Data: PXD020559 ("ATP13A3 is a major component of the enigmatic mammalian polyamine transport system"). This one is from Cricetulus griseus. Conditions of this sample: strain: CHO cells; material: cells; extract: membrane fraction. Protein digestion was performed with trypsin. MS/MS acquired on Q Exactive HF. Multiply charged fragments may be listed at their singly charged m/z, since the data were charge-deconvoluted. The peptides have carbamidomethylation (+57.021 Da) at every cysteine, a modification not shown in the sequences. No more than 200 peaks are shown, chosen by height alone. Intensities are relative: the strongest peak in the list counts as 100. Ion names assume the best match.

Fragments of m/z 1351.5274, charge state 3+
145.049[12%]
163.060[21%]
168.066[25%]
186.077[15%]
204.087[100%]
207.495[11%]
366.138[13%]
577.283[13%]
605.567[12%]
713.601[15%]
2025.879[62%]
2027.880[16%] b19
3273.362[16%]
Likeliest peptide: GKKVNM[Oxidation]ALGFSDFDLSEGDDDDGDDGEEEGNDVDNNSD
Certainty: 60%
Next best: other (40%)
Measured neutral mass: 4051.560 Da